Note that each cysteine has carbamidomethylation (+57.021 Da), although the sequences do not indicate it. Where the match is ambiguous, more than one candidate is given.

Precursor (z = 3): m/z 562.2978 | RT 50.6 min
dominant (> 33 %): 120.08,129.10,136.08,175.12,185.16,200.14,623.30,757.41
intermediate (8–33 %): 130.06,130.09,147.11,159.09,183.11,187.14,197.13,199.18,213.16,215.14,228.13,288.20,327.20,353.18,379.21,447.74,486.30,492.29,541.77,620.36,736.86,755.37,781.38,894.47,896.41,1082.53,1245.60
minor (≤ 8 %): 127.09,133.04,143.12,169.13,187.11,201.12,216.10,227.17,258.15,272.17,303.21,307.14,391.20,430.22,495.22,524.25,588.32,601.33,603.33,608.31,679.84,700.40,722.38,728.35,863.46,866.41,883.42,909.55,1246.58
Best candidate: VLNLYGMHHQGIFR (0.99)
Mods: none | Chemical formula: C77H117N23O18S | Monoisotopic mass: 1683.8668 Da | Mass error: +2.8 ppm | Bonds covered: 9 of 13 | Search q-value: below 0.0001 | Protein: SLIT-ROBO Rho GTPase activating protein (DPMN_005058, A0A9D4MPM5) | Taxon: Dreissena polymorpha | Neutral mass: 1683.872 Da | Order not fixed by the main ion series: V1-L2, G6-M7, G11-F13
Fragment matches:
| m/z | ion |
|---|---|
| 185.16 | a2+ |
| 175.12 | y1+ |
| 136.08 | immonium Y |
| 757.41 | y6+ |
| 120.08 | immonium F |
| 200.14 | internal LN-CO |
| 623.30 | y10++ |
| 228.13 | internal LN |
| 1082.53 | y9+ |
| 894.47 | y7+ |
| 213.16 | b2+ |
| 620.36 | y5+ |
| 447.74 | y7++ |
| 736.86 | y12++ |
| 492.29 | y4+ |
| 1245.60 | y10+ |
| 541.77 | y9++ |
| 327.20 | b3+ |
| 379.21 | y6++ |
| 728.35 | y12-NH3++ |
| 391.20 | internal NLY |
| 679.84 | y11++ |

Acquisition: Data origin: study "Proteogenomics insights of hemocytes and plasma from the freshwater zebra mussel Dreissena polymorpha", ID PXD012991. Sample: Dreissena polymorpha. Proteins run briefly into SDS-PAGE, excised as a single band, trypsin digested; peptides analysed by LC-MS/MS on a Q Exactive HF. Protease used: trypsin.